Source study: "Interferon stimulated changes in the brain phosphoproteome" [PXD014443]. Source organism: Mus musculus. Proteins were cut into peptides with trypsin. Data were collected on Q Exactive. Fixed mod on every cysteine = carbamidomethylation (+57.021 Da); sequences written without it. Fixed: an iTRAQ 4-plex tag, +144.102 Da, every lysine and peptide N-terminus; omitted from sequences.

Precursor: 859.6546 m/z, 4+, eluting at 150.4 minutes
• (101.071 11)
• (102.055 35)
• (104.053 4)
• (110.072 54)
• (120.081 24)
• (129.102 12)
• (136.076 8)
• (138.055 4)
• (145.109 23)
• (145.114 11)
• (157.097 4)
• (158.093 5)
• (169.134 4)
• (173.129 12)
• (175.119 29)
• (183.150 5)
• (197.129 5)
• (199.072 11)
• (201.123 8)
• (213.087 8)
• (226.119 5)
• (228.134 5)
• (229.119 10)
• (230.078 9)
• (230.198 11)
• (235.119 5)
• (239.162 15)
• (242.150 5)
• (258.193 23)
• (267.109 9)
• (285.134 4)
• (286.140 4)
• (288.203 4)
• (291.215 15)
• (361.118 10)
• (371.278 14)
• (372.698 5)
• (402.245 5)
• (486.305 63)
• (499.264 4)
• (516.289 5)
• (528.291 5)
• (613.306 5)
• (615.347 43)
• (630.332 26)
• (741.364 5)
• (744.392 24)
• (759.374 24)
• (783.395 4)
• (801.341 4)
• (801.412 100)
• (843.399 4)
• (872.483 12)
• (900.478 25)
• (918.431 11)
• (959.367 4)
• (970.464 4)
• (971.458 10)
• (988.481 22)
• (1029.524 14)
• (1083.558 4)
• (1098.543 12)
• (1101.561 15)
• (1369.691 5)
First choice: IIDEEGVESINDM(ox)FHENAMLQTENNNLR
Assignment confidence: 0.65
Runners-up: IIDEEGVESINDMFHENAM(ox)LQTENNNLR 0.35
Protein: Kinesin-like protein KIF21A (Kif21a, Q9QXL2)
Protein positions: 409-436
Protein's organism: Mus musculus
Neutral mass: 3434.589 Da
Fragment annotation (top candidate): 175.119 y1, 288.203 y2, 402.245 y3, 516.289 y4, 630.332 y5, 759.374 y6, 988.481 y8, 1101.561 y9, 258.193 b1, 371.278 b2, 486.305 b3, 615.347 b4, 744.392 b5, 801.412 b6, 900.478 b7, 1029.524 b8, 158.093 y1-NH3, 499.264 y4-NH3, 613.306 y5-NH3, 741.364 y6-H2O, 843.399 y7-NH3, 970.464 y8-H2O, 971.458 y8-NH3, 1083.558 y9-H2O, 783.395 b6-H2O, 1098.543 b9-H2O, 230.198 a1, 872.483 a7, 129.102 GV-CO internal, 157.097 GV internal, 173.129 SI-CO internal, 201.123 SI internal, 228.134 IN internal, 229.119 ID internal, 230.078 ND internal, 242.150 LQ internal, 267.109 HE internal, 285.134 FH internal, 286.140 EGV internal, 101.071 immonium Q, 102.055 immonium E, 104.053 immonium M, 110.072 immonium H, 120.081 immonium F, 145.109 cleaved tag